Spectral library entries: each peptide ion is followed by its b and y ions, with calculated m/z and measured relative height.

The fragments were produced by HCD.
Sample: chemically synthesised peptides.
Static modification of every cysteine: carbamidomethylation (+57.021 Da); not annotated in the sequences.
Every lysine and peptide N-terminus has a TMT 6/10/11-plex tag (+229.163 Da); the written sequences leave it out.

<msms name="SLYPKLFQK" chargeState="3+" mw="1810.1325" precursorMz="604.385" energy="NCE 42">
<peak_mz>317.202 376.276 430.286 504.334 524.334 580.876 593.350 609.902 651.403 654.410 691.434 764.487 1218.797</peak_mz>
<h>41 100 50 18 13 8 44 40 32 11 25 16 7</h>
<ion>"b1" "y1" "b2" "y2" "b5 2+" "b6 2+" "b3" "y6 2+" "y3" "b7 2+" "y7 2+" "y4" "y6"</ion>
</msms>

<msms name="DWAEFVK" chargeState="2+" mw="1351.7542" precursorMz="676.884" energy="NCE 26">
<peak_mz>345.197 376.276 475.344 531.276 602.314 622.413 731.356 751.455 822.492 878.425 977.493 1008.572</peak_mz>
<h>100 88 40 45 39 68 65 45 50 43 49 76</h>
<ion>"b1" "y1" "y2" "b2" "b3" "y3" "b4" "y4" "y5" "b5" "b6" "y6"</ion>
</msms>

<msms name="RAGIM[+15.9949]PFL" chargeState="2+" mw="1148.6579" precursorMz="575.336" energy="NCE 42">
<peak_mz>132.102 279.170 314.211 376.223 386.271 387.728 436.255 457.308 509.789 514.330 627.414 774.449</peak_mz>
<h>28 82 66 70 30 96 18 8 8 54 100 20</h>
<ion>"y1" "y2" "b4 2+" "y3" "b1" "b5 2+" "b6 2+" "b2" "b7 2+" "b3" "b4" "b5"</ion>
</msms>

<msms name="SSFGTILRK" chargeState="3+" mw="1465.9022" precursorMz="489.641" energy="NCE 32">
<peak_mz>317.202 376.276 404.234 546.324 551.303 575.861 608.324 709.372 822.456</peak_mz>
<h>14 100 14 29 14 29 29 71 29</h>
<ion>"b1" "y1" "b2" "b8 2+" "b3" "y8 2+" "b4" "b5" "b6"</ion>
</msms>

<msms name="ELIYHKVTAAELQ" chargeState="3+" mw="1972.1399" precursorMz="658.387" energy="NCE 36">
<peak_mz>147.076 260.160 359.213 443.255 472.297 585.381 621.884 671.418 721.942 748.444 757.461 792.979 857.501 885.503 914.043</peak_mz>
<h>19 8 14 32 40 46 58 32 23 53 38 42 100 6 8</h>
<ion>"y1" "y2" "b1" "b5 2+" "b2" "b3" "b6 2+" "b7 2+" "b8 2+" "b4" "b9 2+" "b10 2+" "b11 2+" "b5" "b12 2+"</ion>
</msms>

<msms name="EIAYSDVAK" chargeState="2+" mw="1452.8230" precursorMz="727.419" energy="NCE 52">
<peak_mz>359.213 376.276 447.313 472.297 543.334 546.381 706.397 908.456</peak_mz>
<h>100 11 7 25 15 3 2 3</h>
<ion>"b1" "y1" "y2" "b2" "b3" "y3" "b4" "b6"</ion>
</msms>

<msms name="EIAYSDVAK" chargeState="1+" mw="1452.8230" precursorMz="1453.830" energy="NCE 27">
<peak_mz>359.213 376.276 447.313 472.297 543.334 546.381 661.408 706.397 748.440 793.429 908.456 911.504 982.541 1007.525 1078.562 1095.625</peak_mz>
<h>8 55 42 10 20 100 15 24 29 10 68 31 20 59 58 28</h>
<ion>"b1" "y1" "y2" "b2" "b3" "y3" "y4" "b4" "y5" "b5" "b6" "y6" "y7" "b7" "b8" "y8"</ion>
</msms>